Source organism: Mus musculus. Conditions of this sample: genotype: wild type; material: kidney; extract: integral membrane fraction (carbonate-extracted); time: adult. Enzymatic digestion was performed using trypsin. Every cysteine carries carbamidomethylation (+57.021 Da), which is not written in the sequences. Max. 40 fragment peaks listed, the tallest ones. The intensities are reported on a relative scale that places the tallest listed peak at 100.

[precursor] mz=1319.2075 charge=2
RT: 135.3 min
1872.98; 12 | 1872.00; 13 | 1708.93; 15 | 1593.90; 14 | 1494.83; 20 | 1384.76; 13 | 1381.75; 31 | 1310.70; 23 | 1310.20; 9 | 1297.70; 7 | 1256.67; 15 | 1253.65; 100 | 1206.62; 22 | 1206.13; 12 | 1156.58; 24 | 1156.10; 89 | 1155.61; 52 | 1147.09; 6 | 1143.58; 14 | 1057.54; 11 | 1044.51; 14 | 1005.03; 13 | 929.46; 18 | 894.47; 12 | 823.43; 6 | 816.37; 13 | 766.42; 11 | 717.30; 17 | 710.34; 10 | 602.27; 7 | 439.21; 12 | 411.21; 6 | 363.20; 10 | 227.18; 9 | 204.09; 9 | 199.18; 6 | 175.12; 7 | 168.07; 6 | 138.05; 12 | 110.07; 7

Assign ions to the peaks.
1253.65 [y11] | 1381.75 [y12] | 1310.70 [prec-NH3^2+] | 1206.62 [y21^2+ isotope] | 1494.83 [y13] | 717.30 [internal PGFHYD] | 1256.67 [b11] | 1708.93 [y15] | 1044.51 [b9] | 1593.90 [y14] | 1143.58 [b10] | 1384.76 [b12] | 1872.00 [y16] | 1005.03 [y17^2+] | 1206.13 [y21^2+] | 894.47 [y8] | 439.21 [internal PGFH] | 766.42 [b7] | 363.20 [y3] | 710.34 [y6] | 1310.20 [prec-H2O^2+] | 227.18 [b2] | 602.27 [internal PGFHY] | 175.12 [y1] | 110.07 [imm H] | 1147.09 [y20-NH3^2+] | 199.18 [a2] | 823.43 [y7]

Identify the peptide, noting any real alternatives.
LLTPGFHYDVLKPYVAIFAESTR, near certain, 99%

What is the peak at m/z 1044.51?
The ion observed at m/z 1044.51 is b9. It represents the first 9 residues (LLTPGFHYD), charge 1+.

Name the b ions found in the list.
b2, b7, b9, b10, b11 and b12.

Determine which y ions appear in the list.
y1, y3, y6, y7, y8, y11, y12, y13, y14, y15, y16, y17 and y21.

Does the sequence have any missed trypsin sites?
The peptide contains none.